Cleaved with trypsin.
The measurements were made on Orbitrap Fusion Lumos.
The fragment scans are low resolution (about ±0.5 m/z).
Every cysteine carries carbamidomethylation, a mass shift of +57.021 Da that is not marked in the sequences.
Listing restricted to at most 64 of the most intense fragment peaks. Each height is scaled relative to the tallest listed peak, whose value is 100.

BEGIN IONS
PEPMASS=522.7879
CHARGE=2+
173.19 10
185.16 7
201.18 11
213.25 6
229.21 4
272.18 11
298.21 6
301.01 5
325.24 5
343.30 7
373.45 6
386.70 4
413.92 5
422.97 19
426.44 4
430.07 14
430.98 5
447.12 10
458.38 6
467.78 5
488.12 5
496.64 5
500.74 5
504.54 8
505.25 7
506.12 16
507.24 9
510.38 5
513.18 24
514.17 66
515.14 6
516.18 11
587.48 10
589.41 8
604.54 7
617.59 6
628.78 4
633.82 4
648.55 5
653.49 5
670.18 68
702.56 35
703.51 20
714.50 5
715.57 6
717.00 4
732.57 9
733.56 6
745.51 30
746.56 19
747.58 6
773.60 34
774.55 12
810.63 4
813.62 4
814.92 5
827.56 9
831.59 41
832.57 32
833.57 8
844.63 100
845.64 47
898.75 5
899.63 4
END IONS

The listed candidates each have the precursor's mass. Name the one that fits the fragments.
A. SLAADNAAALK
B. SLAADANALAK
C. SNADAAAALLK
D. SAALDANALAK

The answer is B.

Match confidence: 0.99
Peak labels: 516.18: y5, 587.48: y6, 702.56: y7, 773.60: y8, 844.63: y9, 422.97: y9++, 201.18: b2, 272.18: b3, 343.30: b4, 458.38: b5, 714.50: b8, 827.56: b9, 898.75: b10, 325.24: b4-H2O, 810.63: b9-NH3, 173.19: a2, 514.17: prec-H2O++, 703.51: y7 iso1, 774.55: y8 iso1, 845.64: y9 iso1, 899.63: b10 iso1